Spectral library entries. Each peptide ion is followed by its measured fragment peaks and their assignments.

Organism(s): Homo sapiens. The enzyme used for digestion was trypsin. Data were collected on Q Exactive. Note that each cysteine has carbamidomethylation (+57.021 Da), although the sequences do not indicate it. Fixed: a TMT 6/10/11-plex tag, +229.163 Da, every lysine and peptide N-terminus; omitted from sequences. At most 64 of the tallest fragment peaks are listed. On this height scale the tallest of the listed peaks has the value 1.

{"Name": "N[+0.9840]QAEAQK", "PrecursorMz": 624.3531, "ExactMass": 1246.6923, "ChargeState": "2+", "mz": [1090.570,1089.574,1072.552,1071.563,1018.536,903.507,890.440,886.482,885.498,872.427,844.437,775.451,761.401,744.370,729.357,728.364,716.377,704.411,686.407,673.333,645.337,575.370,562.340,558.346,544.292,516.297,504.333,489.360,487.307,473.254,445.261,443.280,433.297,418.245,376.275,372.243,345.196,344.193,331.252,330.181,329.145,313.243,312.118,301.206,299.061,273.212,248.180,244.092,239.095,230.170,229.166,225.042,219.146,200.103,198.087,188.159,183.076,176.159,175.156,175.119,158.135,158.092,136.075,110.071], "intensity": [0.26,0.13,0.06,0.02,0.09,0.26,0.05,0.10,0.07,0.07,0.02,0.10,0.02,0.08,0.02,0.02,0.03,0.08,0.02,0.20,0.08,0.25,0.02,0.02,0.05,0.06,0.12,0.05,0.04,0.14,0.03,0.02,0.03,0.02,0.29,0.04,1.00,0.02,0.02,0.02,0.02,0.03,0.03,0.05,0.02,0.39,0.29,0.02,0.05,0.95,0.02,0.03,0.02,0.03,0.02,0.20,0.02,0.12,0.07,0.07,0.02,0.03,0.02,0.07], "ion": ["","","","","","y6","","y6-NH3","y6-H2O","b6","a6","y5","","b5","","","a5","y4","y4-H2O","b4","a4","y3","","y3-NH3","b3","a3","y2","","y2-NH3","b2","a2","","","","y1","","b1","y4-NH3^2","","","internal QAE","","","","","","","","","cleaved tag","","","","internal QA","","","","","","","","","",""]}
Match probability: 99%